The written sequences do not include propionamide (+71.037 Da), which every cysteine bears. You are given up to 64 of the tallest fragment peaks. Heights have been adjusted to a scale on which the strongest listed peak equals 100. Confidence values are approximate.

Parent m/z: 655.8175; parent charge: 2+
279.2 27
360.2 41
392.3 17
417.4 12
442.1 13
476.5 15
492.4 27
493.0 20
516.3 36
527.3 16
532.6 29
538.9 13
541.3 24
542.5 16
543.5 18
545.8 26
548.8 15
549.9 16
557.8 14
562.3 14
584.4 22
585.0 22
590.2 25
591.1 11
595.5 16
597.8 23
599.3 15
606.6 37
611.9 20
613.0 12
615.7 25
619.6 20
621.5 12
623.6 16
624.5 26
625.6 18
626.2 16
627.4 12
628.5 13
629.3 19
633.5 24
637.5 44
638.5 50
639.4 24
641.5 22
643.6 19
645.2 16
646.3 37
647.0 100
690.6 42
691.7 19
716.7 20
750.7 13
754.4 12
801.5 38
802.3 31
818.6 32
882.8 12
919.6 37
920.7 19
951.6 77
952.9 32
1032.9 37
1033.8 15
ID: MM(+15.99)ITQGNMQLK
Reliability: low
Other possibilities: M(+15.99)MITQGNMQLK (very low)
Same sequence; the site is what is uncertain.
Taxon: Homo sapiens
Fragment ions, assuming the first:
- b2, 279.2
- b3, 392.3
- b5, 621.5
- y5, 633.5
- p-H2O²⁺, 647.0
- y6, 690.6
- y6 M+1, 691.7
- y7, 818.6
- y8, 919.6
- y8 M+1, 920.7
- y9, 1032.9
- y9 M+1, 1033.8

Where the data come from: The biological material was derived from Homo sapiens. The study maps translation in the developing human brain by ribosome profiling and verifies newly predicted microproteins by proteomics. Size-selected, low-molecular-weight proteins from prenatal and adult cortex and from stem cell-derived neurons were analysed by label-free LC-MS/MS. Recorded for this sample: material: neurons. The protease used was trypsin. Which instrument and fragmentation? LTQ Orbitrap Velos and CID. Fragments were measured at unit resolution, so match them within 0.5 m/z.